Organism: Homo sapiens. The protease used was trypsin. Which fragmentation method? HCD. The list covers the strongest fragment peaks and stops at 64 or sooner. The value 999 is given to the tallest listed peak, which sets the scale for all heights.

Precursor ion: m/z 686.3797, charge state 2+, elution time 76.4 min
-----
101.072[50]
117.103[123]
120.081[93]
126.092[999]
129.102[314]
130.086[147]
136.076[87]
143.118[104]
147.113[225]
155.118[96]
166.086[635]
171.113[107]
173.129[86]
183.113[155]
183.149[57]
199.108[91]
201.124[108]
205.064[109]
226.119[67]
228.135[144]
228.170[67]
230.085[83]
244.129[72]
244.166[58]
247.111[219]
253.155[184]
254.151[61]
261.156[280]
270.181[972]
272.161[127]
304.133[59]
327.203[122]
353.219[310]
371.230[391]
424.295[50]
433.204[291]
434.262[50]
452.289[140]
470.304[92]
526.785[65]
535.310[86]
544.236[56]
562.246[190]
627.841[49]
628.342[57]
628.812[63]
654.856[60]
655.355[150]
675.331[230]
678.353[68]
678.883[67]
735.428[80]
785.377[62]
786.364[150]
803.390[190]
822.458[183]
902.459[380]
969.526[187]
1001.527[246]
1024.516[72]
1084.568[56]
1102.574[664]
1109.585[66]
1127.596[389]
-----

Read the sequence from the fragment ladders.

Neutral precursor mass: 1370.745 Da, from m/z 686.3797 at charge 2+.

y ladder, read from the C-terminal end, beginning with water plus a proton (19.018):
y1 147.113: +128.095 = K
y2 261.156: +114.043 = N
y4 433.204: +172.048 = a gap consistent with D + G
y5 562.246: +129.042 = E
y6 675.331: +113.085 = L/I
y7 803.390: +128.059 = Q
y8 902.459: +99.069 = V
y9 1001.527: +99.068 = V
y10 1102.574: +101.047 = T
MH+ minus the last y ion: 269.18 = a gap consistent with L/I + R

Beginning at a proton (1.007), read the b ions from the N-terminus:
b2 270.181: +269.174 = a gap consistent with L/I + R
b3 371.230: +101.049 = T

These steps get as far as <gap 269.174>TVVQLE<gap 172.048>NK, leaving the gaps open. Any L could be I.

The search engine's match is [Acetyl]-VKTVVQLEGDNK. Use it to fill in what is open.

269.174 = [Acetyl]-VK (calculated 269.174)
172.048 = GD (calculated 172.048)
Total: 1370.741 Da calculated, 1370.745 Da from the precursor.

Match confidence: probable
Other possibilities: VK[Acetyl]TVVQLEGDNK [outside chance]
Annotated peaks, assuming the first: y1 at 147.113 | y2 at 261.156 | y4 at 433.204 | y5 at 562.246 | y6 at 675.331 | y7 at 803.390 | y8 at 902.459 | y9 at 1001.527 | y10 at 1102.574 | b2 at 270.181 | b3 at 371.230 | y1-H2O at 129.102 | y1-NH3 at 130.086 | y2-NH3 at 244.129 | y5-H2O at 544.236 | y7-H2O at 785.377 | y7-NH3 at 786.364 | y10-H2O at 1084.568 | b2-NH3 at 253.155 | b3-H2O at 353.219 | b4-H2O at 452.289 | int(TV-CO) at 173.129 | int(TV-H2O) at 183.113 | int(TV) at 201.124 | int(VQ) at 228.135 | int(VVQ) at 327.203 | imm Q at 101.072